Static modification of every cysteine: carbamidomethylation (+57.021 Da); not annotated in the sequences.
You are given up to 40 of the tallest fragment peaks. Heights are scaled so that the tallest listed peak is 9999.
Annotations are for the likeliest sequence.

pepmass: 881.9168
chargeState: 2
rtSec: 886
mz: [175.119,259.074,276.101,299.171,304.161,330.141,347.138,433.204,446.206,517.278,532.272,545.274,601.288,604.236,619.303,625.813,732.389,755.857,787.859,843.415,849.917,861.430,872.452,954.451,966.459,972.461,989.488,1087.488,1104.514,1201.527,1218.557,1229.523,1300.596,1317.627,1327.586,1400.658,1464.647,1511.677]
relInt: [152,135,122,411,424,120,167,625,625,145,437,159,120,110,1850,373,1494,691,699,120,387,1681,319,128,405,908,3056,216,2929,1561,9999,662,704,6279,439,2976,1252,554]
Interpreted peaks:
175.119 → y1 +R
304.161 → y2 +E
433.204 → y3 +E
532.272 → y4 +V
619.303 → y5 +S
732.389 → y6 +L
861.430 → y7 +E
989.488 → y8 +Q
1104.514 → y9 +D
1218.557 → y10 +N
1317.627 → y11 +V
299.171 → b3 +VAQ
446.206 → b4 +M[Oxidation]
545.274 → b5 +V
601.288 → y5-H2O
843.415 → y7-H2O
972.461 → y8-NH3
1087.488 → y9-NH3
1201.527 → y10-NH3
1300.596 → y11-NH3
1400.658 → y12-CH4SO
787.859 → y13-H2O++
517.278 → a5
849.917 → parent-CH4SO++
276.101 → internal QM[Oxidation]
347.138 → internal AQM[Oxidation]
Proposed peptides:
- VAQM[Oxidation]VNDQELSVEER, probability 0.99
Elemental formula: C71H119N21O29S | Calculated mass: 1761.8203 Da | Precursor error: -0.7 ppm | Bond coverage: 12 of 14 | Order not shown by the fragments: V1-Q3

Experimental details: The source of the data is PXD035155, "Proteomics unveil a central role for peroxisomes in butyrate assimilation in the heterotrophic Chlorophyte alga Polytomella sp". The origin of the sample is Polytomella sp. SAG 198.80. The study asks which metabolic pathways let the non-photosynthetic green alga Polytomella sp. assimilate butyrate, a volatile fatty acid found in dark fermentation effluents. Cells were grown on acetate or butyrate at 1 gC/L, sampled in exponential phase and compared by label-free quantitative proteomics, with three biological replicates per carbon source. Sample conditions: strain: SAG 198.80; material: cells; medium: HBP medium with butyrate (1 gC/L); time: exponential growth phase. Digestion of the proteins employed trypsin. Note that the instrument was Q Exactive HF.